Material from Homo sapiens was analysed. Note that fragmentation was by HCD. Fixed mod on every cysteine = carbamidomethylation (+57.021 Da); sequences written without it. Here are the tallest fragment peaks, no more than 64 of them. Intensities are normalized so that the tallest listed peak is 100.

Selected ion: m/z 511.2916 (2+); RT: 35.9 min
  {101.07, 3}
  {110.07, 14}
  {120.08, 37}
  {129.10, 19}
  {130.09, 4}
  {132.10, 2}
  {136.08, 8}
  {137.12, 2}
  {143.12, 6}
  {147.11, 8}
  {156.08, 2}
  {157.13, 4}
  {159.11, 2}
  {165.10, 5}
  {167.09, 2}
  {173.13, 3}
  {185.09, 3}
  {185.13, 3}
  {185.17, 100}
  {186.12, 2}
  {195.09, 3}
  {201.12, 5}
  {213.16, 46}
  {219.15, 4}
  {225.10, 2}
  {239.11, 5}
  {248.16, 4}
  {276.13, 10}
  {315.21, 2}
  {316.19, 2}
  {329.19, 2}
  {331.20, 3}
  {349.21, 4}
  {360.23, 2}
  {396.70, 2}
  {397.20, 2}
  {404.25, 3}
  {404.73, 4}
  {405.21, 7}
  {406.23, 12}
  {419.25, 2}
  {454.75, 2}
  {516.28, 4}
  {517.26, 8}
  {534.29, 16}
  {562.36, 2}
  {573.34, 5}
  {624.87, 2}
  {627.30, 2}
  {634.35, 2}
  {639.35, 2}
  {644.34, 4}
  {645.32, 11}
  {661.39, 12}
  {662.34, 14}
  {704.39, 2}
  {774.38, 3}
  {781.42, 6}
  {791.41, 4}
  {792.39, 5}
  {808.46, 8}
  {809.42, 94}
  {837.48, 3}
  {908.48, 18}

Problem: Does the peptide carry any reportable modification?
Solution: No reportable modification.

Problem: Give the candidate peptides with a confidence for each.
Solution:
* IVFQQGTTK (high)

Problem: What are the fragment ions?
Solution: 147.11 [y1] | 248.16 [y2] | 349.21 [y3] | 406.23 [y4] | 534.29 [y5] | 662.34 [y6] | 809.42 [y7] | 405.21 [y7++] | 908.48 [y8] | 454.75 [y8++] | 213.16 [b2] | 360.23 [b3] | 129.10 [y1-H2O] | 130.09 [y1-NH3] | 331.20 [y3-H2O] | 516.28 [y5-H2O] | 517.26 [y5-NH3] | 644.34 [y6-H2O] | 645.32 [y6-NH3] | 791.41 [y7-H2O] | 792.39 [y7-NH3] | 396.70 [y7-NH3++] | 185.17 [a2] | 276.13 [internal-FQ] | 101.07 [imm. Q] | 120.08 [imm. F]

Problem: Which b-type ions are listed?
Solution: b2 and b3.

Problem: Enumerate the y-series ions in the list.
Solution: y1, y2, y3, y4, y5, y6, y7 and y8.